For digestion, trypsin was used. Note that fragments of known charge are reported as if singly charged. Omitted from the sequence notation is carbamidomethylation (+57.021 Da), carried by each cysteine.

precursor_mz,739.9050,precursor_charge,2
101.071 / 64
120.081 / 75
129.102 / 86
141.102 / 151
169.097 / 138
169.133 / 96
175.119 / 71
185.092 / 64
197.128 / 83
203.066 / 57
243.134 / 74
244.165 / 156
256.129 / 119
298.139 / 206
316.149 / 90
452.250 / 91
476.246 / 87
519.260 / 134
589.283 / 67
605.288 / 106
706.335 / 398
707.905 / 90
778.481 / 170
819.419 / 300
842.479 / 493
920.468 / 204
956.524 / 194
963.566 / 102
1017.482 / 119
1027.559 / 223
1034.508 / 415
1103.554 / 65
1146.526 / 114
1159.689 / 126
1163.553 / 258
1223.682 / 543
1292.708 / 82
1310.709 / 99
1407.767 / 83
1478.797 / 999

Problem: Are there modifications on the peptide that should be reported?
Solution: Yes. The peptide carries the following: oxidation on M13.

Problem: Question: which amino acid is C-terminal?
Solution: Lysine, K.

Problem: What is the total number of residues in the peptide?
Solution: 15 residues in total.

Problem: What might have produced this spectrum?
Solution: APSPVANPIIGAM(ox)PK (99%)

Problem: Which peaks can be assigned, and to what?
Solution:
p	1478.797
y12	1223.682
y8	842.479
y10	1027.559
y9	956.524
y8-CH4SO	778.481
y2	244.165
a2	141.102
b2	169.097
y5	519.260
y12-CH4SO	1159.689
b3	256.129
y10-CH4SO	963.566
y13	1310.709
b5	452.250
p-CH4SO++	707.905
y1-H2O	129.102
y14	1407.767
y13-H2O	1292.708

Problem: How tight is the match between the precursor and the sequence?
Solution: A theoretical m/z of 739.9054 puts the error at -0.6 ppm.

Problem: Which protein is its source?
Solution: Topless-related protein 4 isoform X1 (LOC104223255, A0A1U7WFE8, Nicotiana sylvestris), residues 212 to 226 (other genes whose proteins hold it: 2).

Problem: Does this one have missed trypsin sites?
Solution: No missed sites.

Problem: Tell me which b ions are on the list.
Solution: b2, b3 and b5.